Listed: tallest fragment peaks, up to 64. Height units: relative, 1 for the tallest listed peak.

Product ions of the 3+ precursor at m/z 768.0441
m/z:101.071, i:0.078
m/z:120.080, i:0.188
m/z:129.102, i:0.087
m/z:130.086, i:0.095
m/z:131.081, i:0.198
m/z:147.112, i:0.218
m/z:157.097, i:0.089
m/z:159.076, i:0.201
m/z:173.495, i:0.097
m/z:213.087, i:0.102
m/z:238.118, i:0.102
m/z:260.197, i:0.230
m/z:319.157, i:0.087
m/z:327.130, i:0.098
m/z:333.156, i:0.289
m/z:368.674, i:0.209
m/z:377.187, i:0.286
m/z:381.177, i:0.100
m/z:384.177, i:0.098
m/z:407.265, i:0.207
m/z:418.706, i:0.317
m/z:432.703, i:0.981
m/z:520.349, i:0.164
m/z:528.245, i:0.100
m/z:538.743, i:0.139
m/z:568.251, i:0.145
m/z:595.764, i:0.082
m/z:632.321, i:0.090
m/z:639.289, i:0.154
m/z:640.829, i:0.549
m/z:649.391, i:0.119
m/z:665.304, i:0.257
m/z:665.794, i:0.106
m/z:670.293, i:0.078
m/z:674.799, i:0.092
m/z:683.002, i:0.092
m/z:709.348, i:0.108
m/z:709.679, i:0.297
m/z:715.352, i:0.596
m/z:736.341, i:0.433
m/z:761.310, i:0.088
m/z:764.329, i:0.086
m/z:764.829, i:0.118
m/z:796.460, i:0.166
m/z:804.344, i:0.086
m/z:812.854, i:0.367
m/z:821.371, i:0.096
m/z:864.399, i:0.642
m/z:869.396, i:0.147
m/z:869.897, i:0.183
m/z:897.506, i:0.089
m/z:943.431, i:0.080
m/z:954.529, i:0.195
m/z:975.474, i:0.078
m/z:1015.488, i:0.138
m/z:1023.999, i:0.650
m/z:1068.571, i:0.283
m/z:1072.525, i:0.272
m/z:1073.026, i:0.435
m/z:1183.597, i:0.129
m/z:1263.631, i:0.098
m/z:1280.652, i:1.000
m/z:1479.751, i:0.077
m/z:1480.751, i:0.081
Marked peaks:
101.071 → Q immonium
120.080 → F immonium
129.102 → y1-H2O
130.086 → y1-NH3
131.081 → a2
147.112 → y1
159.076 → b2
213.087 → int PD
238.118 → b3-H2O
260.197 → y2
327.130 → int PDN
381.177 → int PPGE
407.265 → y3
520.349 → y4
528.245 → int PPGEF
568.251 → int PGEFH
632.321 → y11-NH3^2
639.289 → int PGEFHA
640.829 → y11^2
649.391 → y5
665.304 → int PPGEFH
665.794 → b13-H2O^2
674.799 → b13^2
683.002 → y18^3
715.352 → y19^3
796.460 → y6
897.506 → y7
954.529 → y8
975.474 → y17^2
1015.488 → y18-NH3^2
1023.999 → y18^2
1068.571 → y9
1072.525 → y19^2
1073.026 → y19^2 M+1
1183.597 → y10
1263.631 → y11-NH3
1280.652 → y11
1479.751 → y13
1480.751 → y13 M+1
Sequence: ASPPGEFHAQPDNGTFELFIK
Match confidence: secure
Modifications: none; Molecular formula: C106H152N26O32; Monoisotopic mass: 2301.1066 Da; Bond coverage: 15 of 20; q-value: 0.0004; Neutral mass: 2301.110 Da

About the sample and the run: Proteolysis: trypsin. The mass spectrometer used was Orbitrap Fusion, with HCD as the fragmentation method.